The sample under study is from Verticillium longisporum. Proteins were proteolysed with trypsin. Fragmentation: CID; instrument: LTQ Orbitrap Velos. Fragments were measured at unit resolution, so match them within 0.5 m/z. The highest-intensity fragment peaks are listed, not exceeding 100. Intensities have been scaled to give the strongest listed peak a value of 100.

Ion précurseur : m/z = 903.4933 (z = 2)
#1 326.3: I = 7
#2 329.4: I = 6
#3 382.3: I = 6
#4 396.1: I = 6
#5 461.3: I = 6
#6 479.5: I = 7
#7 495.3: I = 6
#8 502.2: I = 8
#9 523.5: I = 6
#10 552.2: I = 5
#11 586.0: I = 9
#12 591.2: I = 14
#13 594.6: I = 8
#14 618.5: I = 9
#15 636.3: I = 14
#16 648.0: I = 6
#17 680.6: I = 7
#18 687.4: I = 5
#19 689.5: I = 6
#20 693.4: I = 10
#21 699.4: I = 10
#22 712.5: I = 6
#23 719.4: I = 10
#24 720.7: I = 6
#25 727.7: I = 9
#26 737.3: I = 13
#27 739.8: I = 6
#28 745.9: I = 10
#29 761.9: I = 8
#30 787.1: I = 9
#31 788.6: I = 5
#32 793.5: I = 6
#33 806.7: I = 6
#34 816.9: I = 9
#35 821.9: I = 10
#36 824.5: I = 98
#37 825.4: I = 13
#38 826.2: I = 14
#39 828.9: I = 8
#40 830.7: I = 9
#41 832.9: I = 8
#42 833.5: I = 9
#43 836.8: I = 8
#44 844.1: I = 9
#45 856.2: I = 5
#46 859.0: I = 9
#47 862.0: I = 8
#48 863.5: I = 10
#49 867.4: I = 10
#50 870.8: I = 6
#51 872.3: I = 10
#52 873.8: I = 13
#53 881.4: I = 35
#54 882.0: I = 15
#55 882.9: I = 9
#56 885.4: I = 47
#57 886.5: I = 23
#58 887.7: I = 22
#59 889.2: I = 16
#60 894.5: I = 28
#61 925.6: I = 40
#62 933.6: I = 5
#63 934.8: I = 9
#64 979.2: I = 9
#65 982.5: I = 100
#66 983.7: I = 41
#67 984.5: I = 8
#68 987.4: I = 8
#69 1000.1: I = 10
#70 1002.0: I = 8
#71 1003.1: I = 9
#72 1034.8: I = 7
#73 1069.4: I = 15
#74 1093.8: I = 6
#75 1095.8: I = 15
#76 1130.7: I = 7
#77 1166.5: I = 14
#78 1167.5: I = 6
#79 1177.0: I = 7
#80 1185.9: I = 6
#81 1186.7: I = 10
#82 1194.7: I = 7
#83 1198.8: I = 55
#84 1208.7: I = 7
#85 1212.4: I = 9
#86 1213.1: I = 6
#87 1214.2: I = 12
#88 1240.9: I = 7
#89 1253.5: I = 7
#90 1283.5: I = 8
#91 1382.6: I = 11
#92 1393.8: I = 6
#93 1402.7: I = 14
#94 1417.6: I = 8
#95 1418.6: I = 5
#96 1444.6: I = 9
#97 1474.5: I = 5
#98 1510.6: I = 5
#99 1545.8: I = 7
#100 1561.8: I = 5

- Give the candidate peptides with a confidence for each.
  * GILEGVAALGPAYAVYNK, very strong, 99%

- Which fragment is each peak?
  {"925.6": "y8", "982.5": "y9", "1166.5": "y11", "1393.8": "y14", "761.9": "y15²⁺", "824.5": "b9", "881.4": "b10", "1382.6": "b15", "1545.8": "b16", "693.4": "b8-H2O", "863.5": "b10-H2O", "1194.7": "b13-H2O", "894.5": "parent-H2O²⁺", "825.4": "b9 isotope", "983.7": "y9 isotope", "1167.5": "y11 isotope"}

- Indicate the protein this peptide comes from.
  Protein kinase domain-containing protein (BN1723_012103, A0A0G4LE69), residues 474 to 491; it is shared, with other genes numbering 4.

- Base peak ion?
  m/z 982.5 is y9: the last 9 residues (GPAYAVYNK), charge 1+.